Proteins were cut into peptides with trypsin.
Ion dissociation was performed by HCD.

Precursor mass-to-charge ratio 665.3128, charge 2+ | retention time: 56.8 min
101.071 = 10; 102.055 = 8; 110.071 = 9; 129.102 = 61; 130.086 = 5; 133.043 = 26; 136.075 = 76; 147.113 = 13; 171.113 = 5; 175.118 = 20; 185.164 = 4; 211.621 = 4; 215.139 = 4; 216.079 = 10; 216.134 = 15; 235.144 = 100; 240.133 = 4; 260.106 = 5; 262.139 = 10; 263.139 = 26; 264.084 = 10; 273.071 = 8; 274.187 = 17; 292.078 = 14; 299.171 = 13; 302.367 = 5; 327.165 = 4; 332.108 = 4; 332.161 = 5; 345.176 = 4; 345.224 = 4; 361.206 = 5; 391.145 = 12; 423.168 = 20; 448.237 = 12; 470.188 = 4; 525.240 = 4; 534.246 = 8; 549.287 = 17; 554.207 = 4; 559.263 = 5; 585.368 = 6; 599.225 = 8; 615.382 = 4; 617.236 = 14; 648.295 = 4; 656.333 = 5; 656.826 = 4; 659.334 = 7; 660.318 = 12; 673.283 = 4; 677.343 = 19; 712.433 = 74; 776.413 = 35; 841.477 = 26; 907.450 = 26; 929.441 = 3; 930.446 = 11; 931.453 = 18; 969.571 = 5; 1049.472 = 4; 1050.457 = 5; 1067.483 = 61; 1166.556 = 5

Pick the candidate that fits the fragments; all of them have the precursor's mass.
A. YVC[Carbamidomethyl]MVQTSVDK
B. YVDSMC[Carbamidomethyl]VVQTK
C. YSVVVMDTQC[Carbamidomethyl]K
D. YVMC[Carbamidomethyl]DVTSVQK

Candidate A. Ion types: b and y; matched: 14 for A, 5 for B, 2 for C and 7 for D.

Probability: 0.99
Identified fragments:
235.144 → a2
136.075 → imm Y
1067.483 → y9
129.102 → y1-H2O
776.413 → y7
907.450 → y8
263.139 → b2
133.043 → imm C(cam)
423.168 → b3
677.343 → y6
549.287 → y5
292.078 → internal C[Carbamidomethyl]M
147.113 → y1
660.318 → y6-NH3
448.237 → y4
391.145 → internal VC[Carbamidomethyl]M
101.071 → imm Q
262.139 → y2
264.084 → internal C[Carbamidomethyl]M-CO
534.246 → y9++
659.334 → y6-H2O
130.086 → y1-NH3
361.206 → y3
260.106 → internal VC[Carbamidomethyl]
1166.556 → y10
554.207 → b4
525.240 → y9-H2O++
1049.472 → y9-H2O